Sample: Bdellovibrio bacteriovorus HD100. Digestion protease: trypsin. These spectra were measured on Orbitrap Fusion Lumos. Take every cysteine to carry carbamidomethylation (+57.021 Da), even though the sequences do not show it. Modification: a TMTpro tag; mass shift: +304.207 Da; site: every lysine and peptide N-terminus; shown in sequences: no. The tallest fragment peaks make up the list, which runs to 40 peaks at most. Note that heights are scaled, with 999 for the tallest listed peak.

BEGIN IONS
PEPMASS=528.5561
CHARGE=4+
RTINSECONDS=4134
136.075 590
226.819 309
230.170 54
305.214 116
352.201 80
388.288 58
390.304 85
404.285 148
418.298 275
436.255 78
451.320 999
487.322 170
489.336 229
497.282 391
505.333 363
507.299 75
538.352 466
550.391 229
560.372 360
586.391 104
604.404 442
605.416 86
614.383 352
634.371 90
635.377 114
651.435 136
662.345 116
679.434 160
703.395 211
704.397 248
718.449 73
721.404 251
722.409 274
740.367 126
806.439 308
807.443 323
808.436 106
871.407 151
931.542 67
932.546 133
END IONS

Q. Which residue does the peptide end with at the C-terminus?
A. It is lysine (K).

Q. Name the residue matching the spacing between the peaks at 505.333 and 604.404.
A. Spacing 99.071 -> valine (V), residue mass 99.068.

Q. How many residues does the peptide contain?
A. The peptide has 14 residues.

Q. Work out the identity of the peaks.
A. y1 451.320 | b3 604.404 | b2 505.333 | y2 550.391 | b2-H2O 487.322 | y3 679.434 | b1 404.285 | tag ion 305.214 | y9++ 662.345 | b3-H2O 586.391

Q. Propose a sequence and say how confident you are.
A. VTVIATGFDSHEVK - high, 99%

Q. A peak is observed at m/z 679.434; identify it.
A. mz=679.434; ion=y3; description=the last 3 residues (EVK), charge 1+

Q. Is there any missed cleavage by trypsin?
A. Count: 0.